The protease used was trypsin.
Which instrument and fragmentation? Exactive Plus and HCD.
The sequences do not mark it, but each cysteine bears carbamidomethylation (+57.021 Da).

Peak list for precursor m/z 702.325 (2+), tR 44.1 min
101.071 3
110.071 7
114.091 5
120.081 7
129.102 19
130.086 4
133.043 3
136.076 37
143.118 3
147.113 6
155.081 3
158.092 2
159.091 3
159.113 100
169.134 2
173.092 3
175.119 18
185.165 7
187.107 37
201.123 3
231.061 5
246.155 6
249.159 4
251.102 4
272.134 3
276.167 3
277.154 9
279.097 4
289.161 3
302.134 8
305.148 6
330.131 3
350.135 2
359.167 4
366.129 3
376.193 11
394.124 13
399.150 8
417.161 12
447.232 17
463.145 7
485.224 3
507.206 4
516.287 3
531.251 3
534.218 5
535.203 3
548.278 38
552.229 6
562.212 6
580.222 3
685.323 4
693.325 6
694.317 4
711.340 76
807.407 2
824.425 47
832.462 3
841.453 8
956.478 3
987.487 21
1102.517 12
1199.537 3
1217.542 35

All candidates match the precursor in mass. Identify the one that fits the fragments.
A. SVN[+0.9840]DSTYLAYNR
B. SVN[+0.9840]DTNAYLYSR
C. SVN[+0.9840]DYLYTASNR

Final answer: C, SVN[+0.9840]DYLYTASNR. Match counts for b and y ions: 8 for A, 7 for B and 14 for C.

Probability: 99%
Annotated peaks:
y1: 175.119
y2: 289.161
y3: 376.193
y4: 447.232
y5: 548.278
y6: 711.340
y7: 824.425
y8: 987.487
y9: 1102.517
y10: 1217.542
b2: 187.107
b3: 302.134
b4: 417.161
b5: 580.222
y1-NH3: 158.092
y2-NH3: 272.134
y3-NH3: 359.167
y5-NH3: 531.251
y6-NH3: 694.317
y10-H2O: 1199.537
b4-H2O: 399.150
b5-H2O: 562.212
a2: 159.113
a5: 552.229
precursor-H2O²⁺: 693.325
int(TA-H2O): 155.081
int(TA): 173.092
int(N[+0.9840]D): 231.061
int(YL-CO): 249.159
int(DY-CO): 251.102
int(YL): 277.154
int(DY): 279.097
int(VN[+0.9840]D): 330.131
int(N[+0.9840]DY): 394.124
int(N[+0.9840]DYL): 507.206
immonium Y: 136.076